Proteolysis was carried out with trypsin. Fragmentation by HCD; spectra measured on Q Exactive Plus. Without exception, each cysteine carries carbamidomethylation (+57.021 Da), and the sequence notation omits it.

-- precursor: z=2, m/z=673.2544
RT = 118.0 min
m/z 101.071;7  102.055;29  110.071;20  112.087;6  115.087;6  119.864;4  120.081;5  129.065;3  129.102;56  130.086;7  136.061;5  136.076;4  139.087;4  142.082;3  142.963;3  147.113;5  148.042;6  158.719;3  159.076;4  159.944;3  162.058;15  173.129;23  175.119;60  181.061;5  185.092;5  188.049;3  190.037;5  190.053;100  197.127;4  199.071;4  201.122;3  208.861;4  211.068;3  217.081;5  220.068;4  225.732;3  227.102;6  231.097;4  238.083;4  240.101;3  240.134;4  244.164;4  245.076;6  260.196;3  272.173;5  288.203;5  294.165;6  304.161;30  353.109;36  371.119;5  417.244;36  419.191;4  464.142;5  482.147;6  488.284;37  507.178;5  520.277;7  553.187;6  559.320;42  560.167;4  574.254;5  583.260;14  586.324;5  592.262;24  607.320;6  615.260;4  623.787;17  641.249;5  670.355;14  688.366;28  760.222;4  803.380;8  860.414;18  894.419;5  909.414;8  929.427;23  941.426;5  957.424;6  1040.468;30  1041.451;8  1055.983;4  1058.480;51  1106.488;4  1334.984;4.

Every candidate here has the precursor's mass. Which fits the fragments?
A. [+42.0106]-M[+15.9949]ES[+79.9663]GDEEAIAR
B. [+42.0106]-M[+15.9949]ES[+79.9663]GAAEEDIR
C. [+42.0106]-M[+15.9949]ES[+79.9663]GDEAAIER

Selected: C, [+42.0106]-M[+15.9949]ES[+79.9663]GDEAAIER.

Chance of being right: 99%
Peak assignments: y(1) 175.119 | y(2) 304.161 | y(3) 417.244 | y(4) 488.284 | y(5) 559.320 | y(6) 688.366 | y(7) 803.380 | y(8) 860.414 | b(1) 190.053 | y(6)-H2O 670.355 | y(9)-H3PO4 929.427 | y(10)-H3PO4 1058.480 | b(5)-H3PO4 560.167 | a(1) 162.058 | internal DE-CO 217.081 | internal DE 245.076 | imm(E) 102.055 | imm(R-NH3) 112.087